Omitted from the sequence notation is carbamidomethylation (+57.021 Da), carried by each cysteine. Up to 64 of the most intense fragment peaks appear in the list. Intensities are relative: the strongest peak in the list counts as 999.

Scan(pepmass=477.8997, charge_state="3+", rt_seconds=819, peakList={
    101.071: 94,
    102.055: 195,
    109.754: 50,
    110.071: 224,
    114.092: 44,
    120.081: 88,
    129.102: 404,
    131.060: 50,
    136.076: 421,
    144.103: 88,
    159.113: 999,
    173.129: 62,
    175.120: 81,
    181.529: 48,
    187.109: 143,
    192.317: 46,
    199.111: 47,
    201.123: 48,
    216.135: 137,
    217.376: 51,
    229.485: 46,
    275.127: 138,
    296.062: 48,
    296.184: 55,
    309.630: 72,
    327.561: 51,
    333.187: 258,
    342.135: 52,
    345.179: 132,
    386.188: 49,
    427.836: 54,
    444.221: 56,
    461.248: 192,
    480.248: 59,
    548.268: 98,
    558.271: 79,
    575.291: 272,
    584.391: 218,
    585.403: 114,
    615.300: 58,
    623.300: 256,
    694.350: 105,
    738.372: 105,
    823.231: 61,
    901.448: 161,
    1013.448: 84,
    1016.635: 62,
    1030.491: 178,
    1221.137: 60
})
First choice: SVSKEYYNQTGR
Assignment confidence: high
Also possible: none close
Modifications: none | Formula: C61H94N18O22 | Mass error: -1.2 ppm | Intensity explained: 54% | Bond coverage: 6 of 11 | Protein: Actin-related protein 10 (ACTR10, Q9NZ32) | Protein positions: 372-383 | Precursor neutral mass: 1430.677 Da | Stretches of unproven order: S1-V2, S3-Y6, T10-G11
Fragment ions: a2 = 159.11; imm. Y = 136.08; y5 = 575.29; y3 = 333.19; y10^2 = 623.30; imm. E = 102.06; y4 = 461.25; b2 = 187.11; internal SK = 216.14; internal SKE = 345.18; b6 = 694.35; imm. Q = 101.07; y8-17 = 1013.45; y1 = 175.12; y5-17 = 558.27; y4-17 = 444.22

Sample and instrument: The sample under study is from Homo sapiens. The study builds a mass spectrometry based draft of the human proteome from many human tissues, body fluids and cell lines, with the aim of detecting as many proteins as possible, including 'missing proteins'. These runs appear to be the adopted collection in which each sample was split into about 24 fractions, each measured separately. Enzymatic digestion was performed using trypsin. Fragmentation | HCD.